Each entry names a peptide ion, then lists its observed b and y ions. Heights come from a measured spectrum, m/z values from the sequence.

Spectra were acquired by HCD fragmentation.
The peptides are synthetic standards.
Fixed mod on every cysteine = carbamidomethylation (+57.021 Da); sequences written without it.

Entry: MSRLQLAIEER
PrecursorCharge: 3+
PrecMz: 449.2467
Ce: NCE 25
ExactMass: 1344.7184
productMz: [607.846, 546.288, 617.325, 433.204, 616.324, 800.445, 304.162, 730.409, 308.665, 729.408, 365.207, 273.648, 175.119, 564.330, 400.726, 309.166, 365.708, 219.080]
abundance: [100, 91, 73, 60, 41, 26, 26, 26, 23, 23, 13, 12, 12, 9, 8, 7, 4, 2]
assignment: ["y10²⁺", "y4", "y5", "y3", "b5", "b7", "y2", "y6", "b5²⁺", "b6", "b6²⁺", "y4²⁺", "y1", "y9²⁺", "b7²⁺", "y5²⁺", "y6²⁺", "b2"]

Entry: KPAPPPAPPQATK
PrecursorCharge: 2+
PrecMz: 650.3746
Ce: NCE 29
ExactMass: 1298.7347
productMz: [502.282, 1003.557, 641.362, 906.504, 297.192, 453.756, 1074.594, 809.452, 226.155, 659.388, 248.160, 1171.647, 1052.589, 586.327, 147.113, 526.798, 1153.636, 394.245, 491.279, 491.298, 319.198, 405.229, 577.322, 981.552, 537.801, 544.309, 712.399, 378.724]
abundance: [100, 64, 60, 38, 34, 29, 23, 19, 17, 15, 11, 10, 9, 9, 8, 8, 7, 7, 6, 6, 6, 6, 5, 5, 5, 4, 3, 1]
assignment: ["y10²⁺", "y10", "y6", "y9", "b3", "y9²⁺", "y11", "y8", "b2", "b7", "y2", "y12", "b11", "y12²⁺", "y1", "b11²⁺", "b12", "b4", "b10²⁺", "b5", "y3", "y8²⁺", "b12²⁺", "b10", "y11²⁺", "y5", "y7", "b8²⁺"]

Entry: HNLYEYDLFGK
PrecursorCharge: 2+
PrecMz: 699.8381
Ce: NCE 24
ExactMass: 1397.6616
productMz: [252.109, 1147.567, 1261.610, 1034.483, 204.134, 935.389, 464.287, 365.193, 351.203, 1048.473, 1195.542, 871.420, 742.377, 657.299, 528.257, 147.113, 1252.563, 579.314, 820.362, 468.198, 631.309, 524.740, 598.275]
abundance: [100, 74, 71, 54, 44, 38, 38, 33, 31, 29, 21, 21, 18, 16, 12, 11, 9, 8, 5, 3, 2, 2, 1]
assignment: ["b2", "y9", "y10", "y8", "y2", "b7", "y4", "b3", "y3", "b8", "b9", "y7", "y6", "b5", "b4", "y1", "b10", "y5", "b6", "b7²⁺", "y10²⁺", "b8²⁺", "b9²⁺"]

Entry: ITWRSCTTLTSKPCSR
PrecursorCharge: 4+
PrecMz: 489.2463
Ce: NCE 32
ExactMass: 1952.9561
productMz: [519.234, 614.298, 580.615, 734.361, 835.409, 418.208, 260.121, 215.139, 474.750, 647.329, 1006.477, 175.119, 525.274, 905.430, 575.798, 367.684, 324.168, 948.493, 518.589, 422.182, 699.329, 503.742, 262.151, 479.250, 777.380]
abundance: [100, 98, 69, 32, 30, 25, 24, 23, 13, 12, 12, 11, 8, 8, 7, 6, 6, 5, 4, 3, 3, 3, 3, 3, 2]
assignment: ["y4", "y15³⁺", "y14³⁺", "y6", "y7", "y7²⁺", "y4²⁺", "b2", "y8²⁺", "y5", "b8", "y1", "y9²⁺", "b7", "y10²⁺", "y6²⁺", "y5²⁺", "y8", "y13³⁺", "y3", "y12²⁺", "b8²⁺", "y2", "b12³⁺", "y13²⁺"]

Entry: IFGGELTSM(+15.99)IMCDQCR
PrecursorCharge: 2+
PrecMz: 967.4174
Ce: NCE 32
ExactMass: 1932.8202
productMz: [738.266, 869.306, 1317.505, 982.390, 1216.458, 463.208, 578.235, 175.119, 504.245]
abundance: [100, 96, 88, 76, 65, 59, 31, 25, 22]
assignment: ["y5", "y6", "y10", "y7", "y9", "y3", "y4", "y1", "b5"]

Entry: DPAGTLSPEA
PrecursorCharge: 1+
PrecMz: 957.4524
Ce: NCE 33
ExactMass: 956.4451
productMz: [316.150, 442.193, 642.309, 555.277, 403.182, 284.124, 341.146, 213.087, 219.098, 868.405, 674.336]
abundance: [100, 62, 53, 41, 36, 28, 27, 19, 5, 2, 2]
assignment: ["y3", "b5", "b7", "b6", "y4", "b3", "b4", "b2", "y2", "b9", "y7"]

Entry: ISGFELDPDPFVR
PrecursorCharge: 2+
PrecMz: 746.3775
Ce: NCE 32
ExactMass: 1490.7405
productMz: [518.309, 730.388, 845.415, 958.499, 1087.542, 534.256, 201.123, 1291.632, 1378.664, 175.119, 258.145, 405.213, 762.367, 1234.610, 365.698, 633.336, 274.187, 647.340, 423.211, 421.256, 974.447]
abundance: [100, 82, 22, 19, 16, 9, 8, 8, 7, 6, 5, 3, 3, 2, 2, 1, 1, 1, 1, 1, 1]
assignment: ["y4", "y6", "y7", "y8", "y9", "b5", "b2", "y11", "y12", "y1", "b3", "b4", "b7", "y10", "y6²⁺", "y5", "y2", "b6", "y7²⁺", "y3", "b9"]

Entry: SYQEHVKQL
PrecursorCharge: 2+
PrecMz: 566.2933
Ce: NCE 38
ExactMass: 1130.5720
productMz: [645.263, 388.255, 744.331, 251.103, 132.102, 260.160, 379.161, 624.383, 487.324, 872.426, 508.204, 753.425, 881.484, 1000.485]
abundance: [100, 73, 63, 53, 41, 33, 30, 30, 22, 17, 17, 16, 13, 7]
assignment: ["b5", "y3", "b6", "b2", "y1", "y2", "b3", "y5", "y4", "b7", "b4", "y6", "y7", "b8"]